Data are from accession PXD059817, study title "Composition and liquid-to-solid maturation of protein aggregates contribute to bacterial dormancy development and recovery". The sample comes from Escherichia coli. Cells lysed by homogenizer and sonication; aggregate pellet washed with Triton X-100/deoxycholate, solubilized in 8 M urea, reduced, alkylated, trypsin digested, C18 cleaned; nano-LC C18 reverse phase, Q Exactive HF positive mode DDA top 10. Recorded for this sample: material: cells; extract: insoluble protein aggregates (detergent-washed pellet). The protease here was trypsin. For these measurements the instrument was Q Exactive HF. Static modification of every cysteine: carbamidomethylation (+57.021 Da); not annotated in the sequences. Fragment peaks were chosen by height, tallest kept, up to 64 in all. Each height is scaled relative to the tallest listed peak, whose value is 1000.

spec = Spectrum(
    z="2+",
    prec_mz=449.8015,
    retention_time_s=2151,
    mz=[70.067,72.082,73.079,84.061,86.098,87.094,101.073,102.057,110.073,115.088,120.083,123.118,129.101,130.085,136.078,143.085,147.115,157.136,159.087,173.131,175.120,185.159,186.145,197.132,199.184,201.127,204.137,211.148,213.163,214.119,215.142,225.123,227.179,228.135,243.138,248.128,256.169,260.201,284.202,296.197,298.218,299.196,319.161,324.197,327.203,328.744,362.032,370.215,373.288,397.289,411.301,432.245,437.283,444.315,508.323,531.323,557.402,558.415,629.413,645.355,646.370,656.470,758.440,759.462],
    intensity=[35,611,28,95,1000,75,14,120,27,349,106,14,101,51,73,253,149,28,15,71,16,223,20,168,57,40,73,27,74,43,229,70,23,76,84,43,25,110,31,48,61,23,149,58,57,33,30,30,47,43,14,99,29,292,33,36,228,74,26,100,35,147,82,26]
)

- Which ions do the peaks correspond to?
  86.098 -> L/I immonium, 72.082 -> V immonium, 444.315 -> y4, 215.142 -> a2, 557.402 -> y5, 147.115 -> y1, 656.470 -> y6, 102.057 -> a1, 260.201 -> y2, 243.138 -> b2, 213.163 -> internal-LV, 225.123 -> b2-H2O, 298.218 -> internal-IAL, 324.197 -> b3-H2O, 199.184 -> internal-LI-CO, 130.085 -> y1-NH3, 373.288 -> y3, 397.289 -> internal-LVIA, 328.744 -> y6^2, 508.323 -> b5-H2O, 284.202 -> internal-VIA, 437.283 -> b4-H2O, 227.179 -> internal-LI, 411.301 -> internal-IALI

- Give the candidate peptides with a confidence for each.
  ELVIALIK
Confidence in the match: high, 99%

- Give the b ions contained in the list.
  b2.

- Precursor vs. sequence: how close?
  Calculation gives m/z 449.8022, hence an error of -1.6 ppm.

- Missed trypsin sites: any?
  No.